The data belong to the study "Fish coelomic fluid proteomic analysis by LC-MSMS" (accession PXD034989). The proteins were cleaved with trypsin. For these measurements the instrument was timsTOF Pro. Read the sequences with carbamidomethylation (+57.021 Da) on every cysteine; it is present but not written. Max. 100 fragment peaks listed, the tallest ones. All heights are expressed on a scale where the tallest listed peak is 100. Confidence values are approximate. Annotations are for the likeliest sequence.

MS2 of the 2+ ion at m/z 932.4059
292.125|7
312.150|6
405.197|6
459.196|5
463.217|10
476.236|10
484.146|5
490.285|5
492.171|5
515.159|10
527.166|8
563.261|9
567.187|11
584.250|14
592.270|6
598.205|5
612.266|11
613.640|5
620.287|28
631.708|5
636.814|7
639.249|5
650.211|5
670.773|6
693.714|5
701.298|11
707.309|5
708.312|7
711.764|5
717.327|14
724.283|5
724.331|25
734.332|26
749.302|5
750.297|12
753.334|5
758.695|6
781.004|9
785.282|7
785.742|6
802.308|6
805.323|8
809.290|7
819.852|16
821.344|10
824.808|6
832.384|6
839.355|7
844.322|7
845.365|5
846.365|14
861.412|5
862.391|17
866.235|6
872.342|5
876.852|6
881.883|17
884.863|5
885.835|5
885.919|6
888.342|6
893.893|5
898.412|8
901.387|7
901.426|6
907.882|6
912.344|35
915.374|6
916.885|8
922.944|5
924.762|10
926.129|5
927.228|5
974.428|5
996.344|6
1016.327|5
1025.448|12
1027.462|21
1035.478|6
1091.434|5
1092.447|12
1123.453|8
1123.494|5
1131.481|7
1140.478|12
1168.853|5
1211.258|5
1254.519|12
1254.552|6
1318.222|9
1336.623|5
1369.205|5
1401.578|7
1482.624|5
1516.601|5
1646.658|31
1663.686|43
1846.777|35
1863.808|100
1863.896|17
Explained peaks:
- 405.197: y3
- 463.217: b4
- 476.236: y4
- 492.171: internal-DFND
- 563.261: y5
- 592.270: b5-H2O
- 620.287: y6
- 701.298: y12(2+)
- 707.309: b6-NH3
- 724.331: b6
- 734.332: y7
- 750.297: y13-NH3(2+)
- 821.344: b7-H2O
- 839.355: b7
- 845.365: y8-NH3
- 862.391: y8
- 881.883: y15(2+)
- 1025.448: y9
- 1123.453: y10-NH3
- 1140.478: y10
- 1254.519: y11
- 1401.578: y12
- 1516.601: y13
- 1646.658: y14-NH3
- 1663.686: y14
- 1863.808: prec
Rank 1: TVFDFNDYQNGSAEEK
Posterior probability: 99%
Precursor mass error: +0.7 ppm
Explained intensity: 43%
Bond coverage: 13 of 15
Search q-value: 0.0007
Neutral mass: 1862.797 Da
Stretches of unproven order: E14-K16